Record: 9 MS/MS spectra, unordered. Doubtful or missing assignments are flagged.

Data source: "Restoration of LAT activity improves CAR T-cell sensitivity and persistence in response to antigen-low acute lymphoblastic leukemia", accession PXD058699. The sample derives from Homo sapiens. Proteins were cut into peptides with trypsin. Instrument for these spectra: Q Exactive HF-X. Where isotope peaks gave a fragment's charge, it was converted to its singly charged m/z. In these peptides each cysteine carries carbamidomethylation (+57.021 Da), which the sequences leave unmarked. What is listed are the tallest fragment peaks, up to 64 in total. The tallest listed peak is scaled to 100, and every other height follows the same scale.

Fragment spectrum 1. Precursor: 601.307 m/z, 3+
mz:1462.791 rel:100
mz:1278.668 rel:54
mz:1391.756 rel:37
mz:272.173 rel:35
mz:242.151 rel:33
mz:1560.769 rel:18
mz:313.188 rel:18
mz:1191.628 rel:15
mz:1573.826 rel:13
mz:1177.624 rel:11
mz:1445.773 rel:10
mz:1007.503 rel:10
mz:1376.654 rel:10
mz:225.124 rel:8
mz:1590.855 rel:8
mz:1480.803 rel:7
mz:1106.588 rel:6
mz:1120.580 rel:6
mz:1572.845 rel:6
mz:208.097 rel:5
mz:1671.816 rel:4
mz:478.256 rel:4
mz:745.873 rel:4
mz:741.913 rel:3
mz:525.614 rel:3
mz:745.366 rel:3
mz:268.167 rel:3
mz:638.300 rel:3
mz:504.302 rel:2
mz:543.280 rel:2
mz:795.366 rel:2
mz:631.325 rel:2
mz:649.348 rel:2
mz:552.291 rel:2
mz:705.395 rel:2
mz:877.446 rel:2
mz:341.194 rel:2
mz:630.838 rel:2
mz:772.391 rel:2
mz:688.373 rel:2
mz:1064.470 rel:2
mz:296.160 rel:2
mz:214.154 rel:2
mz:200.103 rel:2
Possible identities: {"LQAITASSANLRHS(+79.97)PR": "95%"}
Assigned peaks:
272.173,y_2
638.300,y_11²⁺
1376.654,y_12
745.366,y_13²⁺
1560.769,y_14
242.151,b_2
313.188,b_3
341.194,y_3-H3PO4
478.256,y_4-H3PO4
1106.588,y_10-H3PO4
1177.624,y_11-H3PO4
1278.668,y_12-H3PO4
1391.756,y_13-H3PO4
1462.791,y_14-H3PO4
1590.855,y_15-H3PO4
1671.816,y_15-NH3
225.124,b_2-NH3
296.160,b_3-NH3
214.154,a_2
200.103,QA internal
745.873,y_13²⁺ isotope

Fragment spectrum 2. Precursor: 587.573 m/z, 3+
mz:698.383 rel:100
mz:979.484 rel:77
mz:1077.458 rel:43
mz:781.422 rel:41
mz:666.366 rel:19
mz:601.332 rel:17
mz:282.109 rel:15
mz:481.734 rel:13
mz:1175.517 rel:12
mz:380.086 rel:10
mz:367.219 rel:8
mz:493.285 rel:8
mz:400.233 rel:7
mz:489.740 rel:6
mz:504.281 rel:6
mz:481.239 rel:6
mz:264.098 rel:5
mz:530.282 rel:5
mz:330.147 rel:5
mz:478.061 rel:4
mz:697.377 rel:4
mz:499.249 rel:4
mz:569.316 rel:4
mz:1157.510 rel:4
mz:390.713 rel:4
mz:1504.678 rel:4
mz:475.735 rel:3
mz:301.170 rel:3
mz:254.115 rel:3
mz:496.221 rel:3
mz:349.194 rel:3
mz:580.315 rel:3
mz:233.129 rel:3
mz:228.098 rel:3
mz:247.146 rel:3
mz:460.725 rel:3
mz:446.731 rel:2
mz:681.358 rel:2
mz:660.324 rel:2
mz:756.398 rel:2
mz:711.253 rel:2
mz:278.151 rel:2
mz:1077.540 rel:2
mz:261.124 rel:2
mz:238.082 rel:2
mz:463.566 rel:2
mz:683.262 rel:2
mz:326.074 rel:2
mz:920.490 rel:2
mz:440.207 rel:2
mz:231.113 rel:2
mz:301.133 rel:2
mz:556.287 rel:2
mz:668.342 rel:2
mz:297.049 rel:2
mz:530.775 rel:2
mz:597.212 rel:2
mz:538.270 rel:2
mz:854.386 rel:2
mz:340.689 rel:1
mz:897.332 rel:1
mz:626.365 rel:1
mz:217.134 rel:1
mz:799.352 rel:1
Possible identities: {"SAS(+79.97)PYPSHSLSS(+79.97)PQR": "40%", "S(+79.97)ASPYPSHSLSS(+79.97)PQR": "25%", "SAS(+79.97)PYPSHSLS(+79.97)SPQR": "10%", "S(+79.97)ASPYPSHSLS(+79.97)SPQR": "10%"}
The doubt is over which residue is modified.
Assigned peaks (first sequence):
400.233,y_3
854.386,y_7
496.221,y_8²⁺
1175.517,y_10
326.074,b_3
556.287,y_5-H3PO4
756.398,y_7-H3PO4
1077.540,y_10-H3PO4
1157.510,y_10-H2O
1504.678,y_13-H3PO4
228.098,b_3-H3PO4

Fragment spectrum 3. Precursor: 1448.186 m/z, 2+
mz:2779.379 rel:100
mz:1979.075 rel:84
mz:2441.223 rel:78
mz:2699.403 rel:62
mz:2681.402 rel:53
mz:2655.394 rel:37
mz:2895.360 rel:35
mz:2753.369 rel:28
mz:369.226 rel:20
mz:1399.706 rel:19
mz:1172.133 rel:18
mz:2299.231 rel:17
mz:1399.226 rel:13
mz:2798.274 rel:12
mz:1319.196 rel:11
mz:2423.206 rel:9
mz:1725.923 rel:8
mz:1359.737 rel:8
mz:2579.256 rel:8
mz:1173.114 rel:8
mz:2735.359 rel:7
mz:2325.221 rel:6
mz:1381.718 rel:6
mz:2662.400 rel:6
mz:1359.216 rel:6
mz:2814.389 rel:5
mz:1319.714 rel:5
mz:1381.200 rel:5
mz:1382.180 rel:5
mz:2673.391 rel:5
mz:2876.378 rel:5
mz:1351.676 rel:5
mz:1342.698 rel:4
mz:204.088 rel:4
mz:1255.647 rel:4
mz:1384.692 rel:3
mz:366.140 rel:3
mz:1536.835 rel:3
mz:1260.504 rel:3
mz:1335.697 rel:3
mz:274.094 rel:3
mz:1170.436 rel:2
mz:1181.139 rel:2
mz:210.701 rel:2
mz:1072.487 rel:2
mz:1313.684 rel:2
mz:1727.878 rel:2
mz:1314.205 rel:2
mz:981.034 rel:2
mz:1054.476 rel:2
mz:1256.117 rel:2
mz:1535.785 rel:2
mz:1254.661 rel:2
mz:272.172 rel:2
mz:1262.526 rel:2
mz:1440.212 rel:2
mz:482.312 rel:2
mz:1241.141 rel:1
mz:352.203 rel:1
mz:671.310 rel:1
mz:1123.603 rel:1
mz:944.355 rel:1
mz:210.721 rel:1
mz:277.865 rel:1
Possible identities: {"TVSS(+79.97)PPTS(+79.97)PRPGSAATVSASTSNIIPPR": "30%", "TVSS(+79.97)PPTSPRPGSAATVSASTS(+79.97)NIIPPR": "10%", "TVSS(+79.97)PPTSPRPGSAATVS(+79.97)ASTSNIIPPR": "10%", "T(+79.97)VSSPPTS(+79.97)PRPGSAATVSASTSNIIPPR": "10%"}
The doubt is over which residue is modified.
Assigned peaks (first sequence):
272.172,y_2
369.226,y_3
482.312,y_4
1725.923,y_18
1979.075,y_20
2441.223,y_24
352.203,y_3-NH3
981.034,y_20-H2O²⁺
1123.603,y_23-H3PO4²⁺
2423.206,y_24-H2O
1172.133,y_24-H3PO4²⁺
1072.487,b_10-H3PO4
2895.360,precursor

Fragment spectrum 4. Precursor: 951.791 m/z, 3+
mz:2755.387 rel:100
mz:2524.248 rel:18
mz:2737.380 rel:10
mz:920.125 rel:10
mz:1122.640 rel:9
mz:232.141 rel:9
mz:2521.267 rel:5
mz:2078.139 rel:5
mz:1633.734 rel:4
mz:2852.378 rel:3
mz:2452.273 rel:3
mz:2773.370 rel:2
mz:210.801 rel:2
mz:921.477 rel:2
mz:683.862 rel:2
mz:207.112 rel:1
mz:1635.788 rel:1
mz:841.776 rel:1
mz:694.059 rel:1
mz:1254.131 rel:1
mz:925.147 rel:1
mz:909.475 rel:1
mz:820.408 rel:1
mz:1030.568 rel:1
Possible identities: {"S(+79.97)FSMQDLTLIRDEDALPLQRPDGR": "25%", "SFSMQDLT(+79.97)LIRDEDALPLQRPDGR": "25%", "SFS(+79.97)MQDLTLIRDEDALPLQRPDGR": "10%"}
The doubt is over which residue is modified.
Assigned peaks (first sequence):
232.141,y_2
1122.640,y_10
683.862,y_12²⁺
2078.139,y_18
2452.273,y_21
1030.568,y_18-H2O²⁺
2524.248,b_22-H3PO4

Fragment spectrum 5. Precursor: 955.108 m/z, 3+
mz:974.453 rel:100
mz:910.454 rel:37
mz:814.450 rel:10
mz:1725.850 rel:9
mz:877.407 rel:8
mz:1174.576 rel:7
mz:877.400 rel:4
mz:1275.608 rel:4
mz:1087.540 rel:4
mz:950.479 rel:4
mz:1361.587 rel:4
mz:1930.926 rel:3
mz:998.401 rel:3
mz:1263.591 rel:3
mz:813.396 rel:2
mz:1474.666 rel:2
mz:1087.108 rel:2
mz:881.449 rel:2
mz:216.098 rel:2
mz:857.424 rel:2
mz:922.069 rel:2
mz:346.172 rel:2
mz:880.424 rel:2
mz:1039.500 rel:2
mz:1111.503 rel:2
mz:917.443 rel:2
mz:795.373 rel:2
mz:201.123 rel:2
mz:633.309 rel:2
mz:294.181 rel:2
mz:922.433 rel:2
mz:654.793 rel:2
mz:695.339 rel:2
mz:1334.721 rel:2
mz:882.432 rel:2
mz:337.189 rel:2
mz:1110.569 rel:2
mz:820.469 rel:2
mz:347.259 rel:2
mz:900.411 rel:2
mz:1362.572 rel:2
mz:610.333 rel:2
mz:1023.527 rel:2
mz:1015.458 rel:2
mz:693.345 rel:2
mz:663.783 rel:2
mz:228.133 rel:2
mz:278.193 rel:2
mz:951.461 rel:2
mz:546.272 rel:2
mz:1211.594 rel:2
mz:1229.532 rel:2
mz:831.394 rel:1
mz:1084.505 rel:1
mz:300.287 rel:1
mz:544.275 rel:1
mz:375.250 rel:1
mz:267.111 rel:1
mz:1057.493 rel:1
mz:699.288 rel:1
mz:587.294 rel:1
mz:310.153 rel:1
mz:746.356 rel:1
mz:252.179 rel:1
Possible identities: {"LSYPPHSVS(+79.97)PTDINTSLPPM(+15.99)SSFHR": "80%", "LSYPPHSVSPT(+79.97)DINTSLPPM(+15.99)SSFHR": "20%"}
The doubt is over which residue is modified.
Assigned peaks (first sequence):
546.272,y_4
633.309,y_5
877.400,y_7
974.453,y_8
1087.540,y_9
544.275,y_9²⁺
1174.576,y_10
1275.608,y_11
201.123,b_2
695.339,b_6
881.449,b_8
1361.587,b_12
1474.666,b_13
813.396,y_7-CH4SO
910.454,y_8-CH4SO
1110.569,y_10-CH4SO
346.172,b_3-H2O
950.479,b_9-H3PO4
1263.591,b_12-H3PO4
922.433,precursor-H3PO4³⁺
216.098,NT internal
228.133,IN internal

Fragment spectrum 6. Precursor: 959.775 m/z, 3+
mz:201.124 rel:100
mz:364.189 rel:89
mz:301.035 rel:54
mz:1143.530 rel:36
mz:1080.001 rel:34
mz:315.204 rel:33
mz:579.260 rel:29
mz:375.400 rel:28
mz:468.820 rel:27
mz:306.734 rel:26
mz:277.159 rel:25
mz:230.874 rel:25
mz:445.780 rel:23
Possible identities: {"TVYLQSALSSSTSAEKFPS(+79.97)PHPS(+79.97)PAK": "25%", "TVYLQSALSSSTS(+79.97)AEKFPSPHPS(+79.97)PAK": "5%", "TVYLQSALSSS(+79.97)TSAEKFPSPHPS(+79.97)PAK": "5%", "TVYLQS(+79.97)ALSSSTSAEKFPSPHPS(+79.97)PAK": "5%"}
The doubt is over which residue is modified.
Assigned peaks (first sequence):
315.204,y_3
579.260,y_5
201.124,b_2
364.189,b_3

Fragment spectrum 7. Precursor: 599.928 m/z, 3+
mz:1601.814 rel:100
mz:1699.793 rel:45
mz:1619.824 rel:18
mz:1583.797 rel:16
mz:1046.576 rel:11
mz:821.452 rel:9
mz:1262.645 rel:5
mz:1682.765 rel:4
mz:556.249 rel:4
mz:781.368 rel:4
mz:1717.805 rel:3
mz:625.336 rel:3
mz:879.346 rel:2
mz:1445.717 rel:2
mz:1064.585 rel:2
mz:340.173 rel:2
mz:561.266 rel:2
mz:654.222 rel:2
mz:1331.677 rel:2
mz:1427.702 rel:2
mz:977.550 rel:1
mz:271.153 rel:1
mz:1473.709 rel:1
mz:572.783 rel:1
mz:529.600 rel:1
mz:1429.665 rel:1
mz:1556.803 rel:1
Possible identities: {"RNS(+79.97)TDS(+79.97)RPVSVTYR": "85%"}
Assigned peaks:
625.336,y_5
821.452,y_7
977.550,y_8
572.783,y_9²⁺
271.153,b_2
654.222,b_5
1046.576,y_9-H3PO4
1262.645,y_11-H3PO4
1429.665,y_12-H3PO4
340.173,b_3-H3PO4
556.249,b_5-H3PO4
879.346,b_7-H3PO4

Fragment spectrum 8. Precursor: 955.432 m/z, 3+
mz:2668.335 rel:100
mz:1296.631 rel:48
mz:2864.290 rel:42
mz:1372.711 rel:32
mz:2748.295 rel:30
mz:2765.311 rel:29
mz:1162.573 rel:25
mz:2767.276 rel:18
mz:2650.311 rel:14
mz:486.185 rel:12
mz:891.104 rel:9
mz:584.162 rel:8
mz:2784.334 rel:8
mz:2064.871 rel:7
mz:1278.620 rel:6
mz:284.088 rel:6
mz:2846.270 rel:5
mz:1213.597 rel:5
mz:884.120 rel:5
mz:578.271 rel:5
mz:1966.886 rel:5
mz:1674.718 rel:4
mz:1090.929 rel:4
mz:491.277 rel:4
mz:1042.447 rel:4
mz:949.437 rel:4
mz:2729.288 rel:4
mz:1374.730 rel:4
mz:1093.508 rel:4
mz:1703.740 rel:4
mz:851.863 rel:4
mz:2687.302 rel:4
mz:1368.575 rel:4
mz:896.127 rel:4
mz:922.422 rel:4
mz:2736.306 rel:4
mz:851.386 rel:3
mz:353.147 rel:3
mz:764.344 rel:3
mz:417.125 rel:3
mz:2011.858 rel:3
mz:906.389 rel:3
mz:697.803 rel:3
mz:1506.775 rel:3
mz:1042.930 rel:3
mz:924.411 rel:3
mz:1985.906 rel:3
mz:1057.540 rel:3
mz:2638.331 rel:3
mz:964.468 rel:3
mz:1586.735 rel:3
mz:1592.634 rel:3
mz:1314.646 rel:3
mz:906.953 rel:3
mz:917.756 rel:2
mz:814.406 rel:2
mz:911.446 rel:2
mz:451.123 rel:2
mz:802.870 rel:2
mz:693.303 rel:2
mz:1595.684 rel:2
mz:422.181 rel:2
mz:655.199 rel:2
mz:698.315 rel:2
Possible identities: {"LREQGTESRS(+79.97)ST(+79.97)PLPTISSSAENTR": "45%", "LREQGTESRSS(+79.97)T(+79.97)PLPTISSSAENTR": "40%"}
The doubt is over which residue is modified.
Assigned peaks (first sequence):
851.386,y_8
964.468,y_9
1162.573,y_11
1372.711,y_13
814.406,b_7
1057.540,b_9
851.863,b_14²⁺
1213.597,b_11-H3PO4
697.803,b_12-H3PO4²⁺
802.870,b_14-H3PO4²⁺
949.437,precursor-H2O³⁺
2864.290,precursor

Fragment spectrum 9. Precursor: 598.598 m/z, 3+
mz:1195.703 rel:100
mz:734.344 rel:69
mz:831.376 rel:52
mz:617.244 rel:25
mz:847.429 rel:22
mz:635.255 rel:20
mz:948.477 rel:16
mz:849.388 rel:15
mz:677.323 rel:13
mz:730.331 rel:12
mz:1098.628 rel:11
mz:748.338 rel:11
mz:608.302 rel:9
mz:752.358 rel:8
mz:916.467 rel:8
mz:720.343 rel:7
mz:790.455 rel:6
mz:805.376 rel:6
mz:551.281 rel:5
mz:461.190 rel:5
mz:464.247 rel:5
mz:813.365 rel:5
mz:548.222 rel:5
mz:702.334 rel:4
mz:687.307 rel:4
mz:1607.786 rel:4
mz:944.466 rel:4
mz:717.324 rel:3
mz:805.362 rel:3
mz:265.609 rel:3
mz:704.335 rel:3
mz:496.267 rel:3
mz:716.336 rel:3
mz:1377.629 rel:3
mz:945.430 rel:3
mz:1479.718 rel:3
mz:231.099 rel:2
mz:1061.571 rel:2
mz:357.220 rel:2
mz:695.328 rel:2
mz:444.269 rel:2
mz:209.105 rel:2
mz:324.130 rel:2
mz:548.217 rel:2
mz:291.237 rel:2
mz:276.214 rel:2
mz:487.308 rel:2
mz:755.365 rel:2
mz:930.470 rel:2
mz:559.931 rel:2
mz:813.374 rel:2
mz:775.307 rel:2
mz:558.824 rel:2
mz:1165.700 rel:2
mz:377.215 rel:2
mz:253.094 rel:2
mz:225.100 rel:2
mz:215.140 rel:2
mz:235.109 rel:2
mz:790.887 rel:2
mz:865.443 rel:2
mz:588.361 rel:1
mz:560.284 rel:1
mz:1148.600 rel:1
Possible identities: {"HADHSSLTLGS(+79.97)GSSTTR": "99%"}
Assigned peaks:
377.215,y_3
464.247,y_4
551.281,y_5
608.302,y_6
775.307,y_7
209.105,b_2
324.130,b_3
461.190,b_4
231.099,b_4²⁺
548.222,b_5
635.255,b_6
748.338,b_7
849.388,b_8
677.323,y_7-H3PO4
734.344,y_8-H3PO4
847.429,y_9-H3PO4
948.477,y_10-H3PO4
1061.571,y_11-H3PO4
1148.600,y_12-H3PO4
265.609,b_5-H2O²⁺
617.244,b_6-H2O
730.331,b_7-H2O
831.376,b_8-H2O
944.466,b_9-H2O
720.343,a_7
215.140,LT internal
225.100,HS internal
253.094,DH internal